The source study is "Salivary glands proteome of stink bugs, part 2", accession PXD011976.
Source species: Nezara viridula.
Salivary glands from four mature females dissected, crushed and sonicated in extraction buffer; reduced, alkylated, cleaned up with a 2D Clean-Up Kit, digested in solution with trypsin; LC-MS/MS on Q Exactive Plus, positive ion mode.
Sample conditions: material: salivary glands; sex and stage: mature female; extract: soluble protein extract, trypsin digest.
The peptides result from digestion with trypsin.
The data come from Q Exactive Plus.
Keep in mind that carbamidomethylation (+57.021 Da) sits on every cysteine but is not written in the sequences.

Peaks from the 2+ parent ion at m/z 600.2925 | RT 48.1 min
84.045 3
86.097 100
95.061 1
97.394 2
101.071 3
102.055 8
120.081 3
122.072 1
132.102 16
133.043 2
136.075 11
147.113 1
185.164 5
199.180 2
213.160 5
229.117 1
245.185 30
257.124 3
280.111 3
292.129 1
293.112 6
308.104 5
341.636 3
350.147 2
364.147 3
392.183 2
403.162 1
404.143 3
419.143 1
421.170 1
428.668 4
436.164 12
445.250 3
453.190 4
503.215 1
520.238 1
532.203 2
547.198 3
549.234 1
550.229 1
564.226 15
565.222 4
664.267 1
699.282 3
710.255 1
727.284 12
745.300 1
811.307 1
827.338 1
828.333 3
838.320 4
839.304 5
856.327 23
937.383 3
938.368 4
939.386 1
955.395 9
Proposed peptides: {"CFQQYEVLI": "99%"}
Elemental formula: C55H82N12O16S; Error: +1.0 ppm; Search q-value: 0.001; Taxon: Nezara viridula; Cleavage: one end was not made by the enzyme
Ion assignments: E-H2O immonium at 84.045 | L/I immonium at 86.097 | Q immonium at 101.071 | E immonium at 102.055 | F immonium at 120.081 | y1 at 132.102 | a1 at 133.043 | Y immonium at 136.075 | internal VL-CO at 185.164 | internal VL at 213.160 | internal EV at 229.117 | y2 at 245.185 | internal QQ at 257.124 | a2 at 280.111 | internal QY at 292.129 | internal YE at 293.112 | b2 at 308.104 | internal YEV at 392.183 | internal QYE-H2O at 403.162 | internal QYE at 421.170 | b3 at 436.164 | internal QYEV at 520.238 | b4-NH3 at 547.198 | b4 at 564.226 | b5-NH3 at 710.255 | b5 at 727.284 | a6 at 828.333 | b6-H2O at 838.320 | b6-NH3 at 839.304 | b6 at 856.327 | b7-H2O at 937.383 | b7-NH3 at 938.368 | b7 at 955.395